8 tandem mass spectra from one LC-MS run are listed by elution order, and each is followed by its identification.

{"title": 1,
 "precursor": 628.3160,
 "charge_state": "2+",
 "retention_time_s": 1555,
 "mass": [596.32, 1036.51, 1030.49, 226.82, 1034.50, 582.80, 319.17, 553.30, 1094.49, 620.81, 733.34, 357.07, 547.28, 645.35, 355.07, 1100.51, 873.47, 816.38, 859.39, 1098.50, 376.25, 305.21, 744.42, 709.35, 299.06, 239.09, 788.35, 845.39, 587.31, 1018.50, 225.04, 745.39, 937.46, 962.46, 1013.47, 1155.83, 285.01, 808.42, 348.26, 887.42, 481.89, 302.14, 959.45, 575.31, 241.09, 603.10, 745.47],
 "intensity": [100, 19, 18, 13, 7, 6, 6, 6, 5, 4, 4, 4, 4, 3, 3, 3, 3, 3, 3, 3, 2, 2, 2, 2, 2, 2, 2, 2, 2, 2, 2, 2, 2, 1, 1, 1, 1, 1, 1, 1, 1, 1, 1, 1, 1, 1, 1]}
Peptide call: (+304.21)-AM(+15.99)GEVEGSR, 0.90
Calculated mass: 1254.6199 Da
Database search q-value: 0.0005
Protein: Chemotaxis protein (Bd0663, Q6MQ24)
Residues: 56-64
Fragment matches: y3-NH3 = 302.14; cleaved tag = 305.21; y3 = 319.17; a1 = 348.26; b1 = 376.25; y5 = 547.28; precursor-CH4SO++ = 596.32; b4-CH4SO = 645.35; b4 = 709.35; y7 = 733.34; b5-CH4SO = 744.42; b5 = 808.42; y8-CH4SO = 816.38; b6-CH4SO = 873.47; b6 = 937.46

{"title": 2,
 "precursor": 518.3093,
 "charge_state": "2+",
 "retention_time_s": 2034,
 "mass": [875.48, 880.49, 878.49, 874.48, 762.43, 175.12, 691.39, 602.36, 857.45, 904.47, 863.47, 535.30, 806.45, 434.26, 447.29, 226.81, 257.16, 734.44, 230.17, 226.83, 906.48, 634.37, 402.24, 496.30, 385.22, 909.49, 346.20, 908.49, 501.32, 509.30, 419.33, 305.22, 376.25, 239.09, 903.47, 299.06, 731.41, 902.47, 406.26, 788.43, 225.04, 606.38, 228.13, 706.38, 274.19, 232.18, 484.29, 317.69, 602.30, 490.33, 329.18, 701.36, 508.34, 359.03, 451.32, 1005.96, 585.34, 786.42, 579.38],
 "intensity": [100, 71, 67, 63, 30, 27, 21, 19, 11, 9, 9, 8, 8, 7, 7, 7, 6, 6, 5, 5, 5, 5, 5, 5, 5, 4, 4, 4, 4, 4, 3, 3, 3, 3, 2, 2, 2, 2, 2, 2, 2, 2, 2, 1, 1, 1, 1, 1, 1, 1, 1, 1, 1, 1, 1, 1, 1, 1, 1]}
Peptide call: (+304.21)-ETVGAVR, 0.99
Calculated mass: 1034.6045 Da
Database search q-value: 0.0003
Protein: AmpG protein (Bd0333, Q6MQW9)
Residues: 282-288
Fragment matches: y1 = 175.12; internal VGA = 228.13; y2-NH3 = 257.16; y2 = 274.19; cleaved tag = 305.22; internal TVGA = 329.18; y4-NH3 = 385.22; y4 = 402.24; a1 = 406.26; b1 = 434.26; y5-NH3 = 484.29; y5 = 501.32; precursor-H2O++ = 509.30; b2 = 535.30; y6-NH3 = 585.34; y6 = 602.36; a3 = 606.38; b3 = 634.37; b4 = 691.39; a5 = 734.44; b5 = 762.43

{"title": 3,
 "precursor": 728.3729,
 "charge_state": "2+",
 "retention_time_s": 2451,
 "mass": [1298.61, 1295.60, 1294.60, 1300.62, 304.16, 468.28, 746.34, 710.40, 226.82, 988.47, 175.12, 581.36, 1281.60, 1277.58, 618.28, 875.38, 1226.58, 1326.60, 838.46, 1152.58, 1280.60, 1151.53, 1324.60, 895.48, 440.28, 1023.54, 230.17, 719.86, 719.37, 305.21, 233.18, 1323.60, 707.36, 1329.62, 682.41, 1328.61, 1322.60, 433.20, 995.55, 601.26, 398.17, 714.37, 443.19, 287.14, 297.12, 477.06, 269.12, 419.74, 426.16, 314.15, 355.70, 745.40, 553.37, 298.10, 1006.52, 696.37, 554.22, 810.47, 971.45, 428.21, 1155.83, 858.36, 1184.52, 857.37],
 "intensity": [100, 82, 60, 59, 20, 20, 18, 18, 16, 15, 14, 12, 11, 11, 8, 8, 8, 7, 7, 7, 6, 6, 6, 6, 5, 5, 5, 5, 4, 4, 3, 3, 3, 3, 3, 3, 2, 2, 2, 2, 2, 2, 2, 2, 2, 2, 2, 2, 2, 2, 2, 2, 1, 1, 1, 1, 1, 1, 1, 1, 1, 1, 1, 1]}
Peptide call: (+304.21)-YLEQGQEER, 0.99
Calculated mass: 1454.7326 Da
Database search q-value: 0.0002
Protein: Cytochrome c oxidase subunit 2 (ctaC, Q6MR15)
Residues: 210-218
Fragment matches: y1 = 175.12; y2-NH3 = 287.14; y2 = 304.16; cleaved tag = 305.21; internal QGQ = 314.15; internal LEQG = 428.21; y3 = 433.20; a1 = 440.28; internal EQGQ = 443.19; b1 = 468.28; a2 = 553.37; b2 = 581.36; y5-NH3 = 601.26; y5 = 618.28; a3 = 682.41; b3 = 710.40; precursor-H2O++ = 719.37; precursor-NH3++ = 719.86; y6 = 746.34; a4 = 810.47; b4 = 838.46; y7-H2O = 857.37; y7-NH3 = 858.36; y7 = 875.38; b5 = 895.48; y8 = 988.47; a6 = 995.55; b6 = 1023.54; b7 = 1152.58

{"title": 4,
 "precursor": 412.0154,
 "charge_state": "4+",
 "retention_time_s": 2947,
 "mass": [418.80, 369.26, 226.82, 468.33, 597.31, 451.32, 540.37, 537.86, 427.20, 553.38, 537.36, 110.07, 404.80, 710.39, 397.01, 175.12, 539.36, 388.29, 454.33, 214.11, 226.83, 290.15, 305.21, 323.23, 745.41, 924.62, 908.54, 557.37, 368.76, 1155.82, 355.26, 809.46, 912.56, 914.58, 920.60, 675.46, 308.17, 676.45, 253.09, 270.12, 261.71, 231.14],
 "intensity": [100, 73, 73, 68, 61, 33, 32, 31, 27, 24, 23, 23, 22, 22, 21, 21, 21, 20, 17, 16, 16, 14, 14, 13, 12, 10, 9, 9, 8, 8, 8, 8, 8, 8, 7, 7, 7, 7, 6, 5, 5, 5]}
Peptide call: (+304.21)-K(+304.21)VVIGLHDR, 0.99
Calculated mass: 1644.0332 Da
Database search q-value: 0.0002
Protein: Trypsin (Bd2630, Q6MJY6)
Residues: 77-85
Fragment matches: Imm-H = 110.07; y1 = 175.12; y3++ = 214.11; internal HD = 253.09; y2 = 290.15; cleaved tag = 305.21; internal GLH = 308.17; b1++ = 369.26; b2++ = 418.80; y3 = 427.20; b3++ = 468.33; b5++ = 553.38; y5 = 597.31; y6 = 710.39; y7 = 809.46; y8 = 908.54

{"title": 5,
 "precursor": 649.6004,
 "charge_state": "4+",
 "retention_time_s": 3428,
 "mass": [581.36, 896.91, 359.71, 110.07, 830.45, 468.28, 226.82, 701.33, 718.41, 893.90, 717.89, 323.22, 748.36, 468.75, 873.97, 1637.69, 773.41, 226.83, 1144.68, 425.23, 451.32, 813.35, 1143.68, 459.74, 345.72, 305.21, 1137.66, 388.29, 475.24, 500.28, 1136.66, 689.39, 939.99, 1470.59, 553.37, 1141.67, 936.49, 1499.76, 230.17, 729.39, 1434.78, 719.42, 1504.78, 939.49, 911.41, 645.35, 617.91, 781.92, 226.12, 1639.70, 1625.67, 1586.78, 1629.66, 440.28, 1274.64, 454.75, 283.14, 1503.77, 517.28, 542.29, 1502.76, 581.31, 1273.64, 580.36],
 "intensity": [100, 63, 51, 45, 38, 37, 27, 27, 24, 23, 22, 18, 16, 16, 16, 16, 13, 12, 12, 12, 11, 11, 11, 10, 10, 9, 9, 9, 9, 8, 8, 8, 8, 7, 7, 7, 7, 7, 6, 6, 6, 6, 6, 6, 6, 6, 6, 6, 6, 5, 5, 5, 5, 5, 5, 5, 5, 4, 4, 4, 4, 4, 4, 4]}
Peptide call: (+304.21)-YLHMSPQGPFK(+304.21)PEHYR, 0.99
Calculated mass: 2594.3713 Da
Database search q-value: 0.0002
Protein: Adenosylhomocysteinase (ahcY, Q6MNC0)
Residues: 444-459
Fragment matches: Imm-H = 110.07; internal PQ = 226.12; internal PQG = 283.14; cleaved tag = 305.21; b3++ = 359.71; b4++ = 425.23; a1 = 440.28; b5-H2O++ = 459.74; b1 = 468.28; b5++ = 468.75; y3 = 475.24; b6++ = 517.28; a2 = 553.37; b7++ = 581.31; b2 = 581.36; precursor-NH3++++ = 645.35; y8++ = 689.39; y5 = 701.33; y9++ = 717.89; y10-NH3++ = 773.41; y10++ = 781.92; y11++ = 830.45; y12++ = 873.97; b5 = 936.49; y13++ = 939.49; y13++ isotope = 939.99; y9 = 1434.78

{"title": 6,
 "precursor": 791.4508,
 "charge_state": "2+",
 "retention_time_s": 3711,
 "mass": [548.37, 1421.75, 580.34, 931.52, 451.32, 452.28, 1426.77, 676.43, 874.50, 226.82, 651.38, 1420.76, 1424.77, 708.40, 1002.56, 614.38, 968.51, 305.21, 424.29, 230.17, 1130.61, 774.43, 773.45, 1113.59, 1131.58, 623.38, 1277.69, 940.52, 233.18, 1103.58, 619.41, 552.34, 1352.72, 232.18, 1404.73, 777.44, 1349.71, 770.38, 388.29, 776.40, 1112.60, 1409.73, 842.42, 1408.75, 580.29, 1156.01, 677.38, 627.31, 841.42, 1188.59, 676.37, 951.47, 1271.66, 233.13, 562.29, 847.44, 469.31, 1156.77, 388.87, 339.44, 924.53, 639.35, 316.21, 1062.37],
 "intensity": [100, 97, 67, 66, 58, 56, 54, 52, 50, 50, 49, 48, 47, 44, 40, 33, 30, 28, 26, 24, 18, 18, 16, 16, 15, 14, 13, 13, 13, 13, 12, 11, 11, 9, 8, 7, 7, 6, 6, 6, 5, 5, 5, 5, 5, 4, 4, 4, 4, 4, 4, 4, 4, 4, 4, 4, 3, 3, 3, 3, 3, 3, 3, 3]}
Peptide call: (+304.21)-FQAGPYYK(+304.21), 0.99
Calculated mass: 1580.8848 Da
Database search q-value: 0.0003
Protein: Fibronectin type-III domain-containing protein (Bd1117, Q6MNW3)
Residues: 401-408
Fragment matches: cleaved tag = 305.21; a1 = 424.29; y1 = 451.32; b1 = 452.28; a2 = 552.34; b2 = 580.34; y2 = 614.38; a3 = 623.38; b3 = 651.38; b4 = 708.40; y3 = 777.44; y4 = 874.50; y5 = 931.52; a6 = 940.52; b6 = 968.51; y6 = 1002.56; a7 = 1103.58; y7 = 1130.61; b7 = 1131.58

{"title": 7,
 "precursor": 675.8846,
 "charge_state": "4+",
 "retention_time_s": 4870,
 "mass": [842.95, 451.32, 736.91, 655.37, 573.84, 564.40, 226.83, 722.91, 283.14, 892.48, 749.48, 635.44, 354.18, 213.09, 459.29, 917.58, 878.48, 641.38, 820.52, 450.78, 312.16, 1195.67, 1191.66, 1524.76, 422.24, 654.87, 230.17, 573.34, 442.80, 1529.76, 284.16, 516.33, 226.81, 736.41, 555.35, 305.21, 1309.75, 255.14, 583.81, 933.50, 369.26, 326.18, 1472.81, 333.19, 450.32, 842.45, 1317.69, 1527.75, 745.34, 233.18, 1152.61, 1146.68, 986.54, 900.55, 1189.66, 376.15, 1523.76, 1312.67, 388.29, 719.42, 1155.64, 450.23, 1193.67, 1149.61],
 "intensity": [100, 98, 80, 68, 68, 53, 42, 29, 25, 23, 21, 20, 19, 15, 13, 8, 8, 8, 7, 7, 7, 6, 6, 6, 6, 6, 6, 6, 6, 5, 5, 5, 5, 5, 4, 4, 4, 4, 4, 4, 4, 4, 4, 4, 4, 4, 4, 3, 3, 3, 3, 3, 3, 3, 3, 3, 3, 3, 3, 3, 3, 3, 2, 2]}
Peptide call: (+304.21)-K(+304.21)FFDYYPDVPANAIK(+304.21), 0.99
Calculated mass: 2699.5145 Da
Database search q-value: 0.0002
Protein: Prepilin-type N-terminal cleavage/methylation domain-containing protein (Bd2210, Q6ML13)
Residues: 82-96
Fragment matches: internal PD = 213.09; internal PAN = 283.14; cleaved tag = 305.21; internal PDV = 312.16; internal PANA = 354.18; b1++ = 369.26; internal YPD = 376.15; b2++ = 442.80; y6-NH3++ = 450.78; y1 = 451.32; y6++ = 459.29; b3++ = 516.33; y2 = 564.40; b4++ = 573.84; y3 = 635.44; b5++ = 655.37; b6++ = 736.91; y4 = 749.48; y5 = 820.52; b8++ = 842.95; b9++ = 892.48; y6-NH3 = 900.55; y6 = 917.58; b4 = 1146.68; b5 = 1309.75; b6 = 1472.81

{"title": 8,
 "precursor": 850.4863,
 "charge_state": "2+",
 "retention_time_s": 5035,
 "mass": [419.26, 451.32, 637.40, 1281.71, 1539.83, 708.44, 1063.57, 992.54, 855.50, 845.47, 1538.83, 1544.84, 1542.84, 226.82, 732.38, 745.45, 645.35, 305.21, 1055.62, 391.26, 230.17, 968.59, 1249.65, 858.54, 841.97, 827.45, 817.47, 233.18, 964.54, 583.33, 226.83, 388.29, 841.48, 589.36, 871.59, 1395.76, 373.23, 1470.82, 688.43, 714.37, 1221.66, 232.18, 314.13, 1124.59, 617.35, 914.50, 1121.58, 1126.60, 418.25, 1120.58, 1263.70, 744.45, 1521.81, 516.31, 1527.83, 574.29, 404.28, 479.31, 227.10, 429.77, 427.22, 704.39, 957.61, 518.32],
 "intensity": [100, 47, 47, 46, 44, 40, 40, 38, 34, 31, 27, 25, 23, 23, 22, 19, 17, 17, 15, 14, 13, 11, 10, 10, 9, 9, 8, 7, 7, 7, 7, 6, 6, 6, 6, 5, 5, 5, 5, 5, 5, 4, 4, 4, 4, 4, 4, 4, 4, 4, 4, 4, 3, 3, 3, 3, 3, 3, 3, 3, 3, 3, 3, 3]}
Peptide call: (+304.21)-NPESLFAWK(+304.21), 0.99
Calculated mass: 1698.9590 Da
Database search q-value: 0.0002
Protein: Vitamin B12-dependent ribonucleotide reductase (nrdJ, Q6MNP6)
Residues: 18-26
Fragment matches: internal PE = 227.10; cleaved tag = 305.21; internal PES = 314.13; a1 = 391.26; b1 = 419.26; internal PESL = 427.22; y1 = 451.32; b2 = 516.31; internal PESLF = 574.29; a3 = 617.35; y2 = 637.40; b3 = 645.35; a4 = 704.39; y3 = 708.44; b4-H2O = 714.37; b4 = 732.38; a5 = 817.47; b5-H2O = 827.45; precursor-H2O++ = 841.48; precursor-NH3++ = 841.97; b5 = 845.47; y4 = 855.50; a6 = 964.54; y5 = 968.59; b6 = 992.54; y6 = 1055.62; b7 = 1063.57; a8 = 1221.66; b8 = 1249.65; y8-H2O = 1263.70; y8 = 1281.71

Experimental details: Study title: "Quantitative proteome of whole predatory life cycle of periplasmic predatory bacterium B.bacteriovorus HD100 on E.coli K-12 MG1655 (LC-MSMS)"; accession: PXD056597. Organism(s): Bdellovibrio bacteriovorus HD100. Sample conditions: strain: HD100 and K-12 MG1655; material: cell pellet; genotype: wild type; medium: Ca/HEPES buffer. Digestion of the proteins employed trypsin. Measured on Orbitrap Fusion Lumos.